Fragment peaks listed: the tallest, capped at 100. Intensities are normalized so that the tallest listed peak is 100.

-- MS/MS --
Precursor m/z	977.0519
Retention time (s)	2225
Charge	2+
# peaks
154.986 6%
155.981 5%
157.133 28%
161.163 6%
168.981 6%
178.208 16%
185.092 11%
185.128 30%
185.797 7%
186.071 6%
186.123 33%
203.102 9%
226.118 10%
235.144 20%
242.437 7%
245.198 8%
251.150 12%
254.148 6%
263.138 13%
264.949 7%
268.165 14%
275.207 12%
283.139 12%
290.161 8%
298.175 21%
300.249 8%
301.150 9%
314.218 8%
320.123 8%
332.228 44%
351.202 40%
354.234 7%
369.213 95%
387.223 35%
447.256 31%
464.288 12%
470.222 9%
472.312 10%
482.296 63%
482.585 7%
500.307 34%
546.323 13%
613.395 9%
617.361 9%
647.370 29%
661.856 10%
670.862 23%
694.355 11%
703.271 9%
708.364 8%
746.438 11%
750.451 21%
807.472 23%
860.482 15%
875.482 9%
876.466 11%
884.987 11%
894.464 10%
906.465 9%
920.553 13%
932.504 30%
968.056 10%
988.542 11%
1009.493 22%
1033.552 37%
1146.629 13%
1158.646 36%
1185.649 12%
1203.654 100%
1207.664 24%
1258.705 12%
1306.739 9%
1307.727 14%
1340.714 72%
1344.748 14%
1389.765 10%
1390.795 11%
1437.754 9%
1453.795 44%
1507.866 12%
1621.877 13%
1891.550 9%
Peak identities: y2 (275.207), y3 (332.228), y4 (447.256), y5 (546.323), y6 (647.370), y7 (746.438), y8 (875.482), y9 (932.504), y10 (1033.552), y11 (1146.629), y12 (1203.654), y13 (1340.714), y13²⁺ (670.862), y14 (1453.795), y17²⁺ (884.987), b2 (185.128), b4 (387.223), b5 (500.307), b6 (613.395), b7 (750.451), b8 (807.472), b9 (920.553), b12 (1207.664), b13 (1306.739), b16 (1621.877), y3-H2O (314.218), y12-H2O (1185.649), y13-H2O²⁺ (661.856), b3-H2O (268.165), b4-H2O (369.213), b5-H2O (482.296), b14-H2O (1389.765), a2 (157.133), a5 (472.312), parent-H2O²⁺ (968.056), int(TT-H2O) (185.092), int(GK) (186.123), int(TT) (203.102), int(LH) (251.150), int(N[+0.9840]GK) (301.150)
Shortlist: {"AITTILHGLTGEVTVN[+0.9840]GKK": "99%"}
Formula: C86H149N23O28
Precursor mass error: -2.6 ppm
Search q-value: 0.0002
Source protein: Copper-containing nitrite reductase (Fjoh_2418, A5FH74)
Protein positions: 419-437
Organism: Flavobacterium johnsoniae
Measured neutral mass: 1952.089 Da
Order taken from the database: A1-I2

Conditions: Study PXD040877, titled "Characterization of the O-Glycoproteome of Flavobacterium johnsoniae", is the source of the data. Source species: Flavobacterium johnsoniae UW101. Experimental condition: strain: UW101; extract: SDS-PAGE gel bands, trypsin digest. Proteolysis: trypsin. The instrument was Orbitrap Fusion Lumos.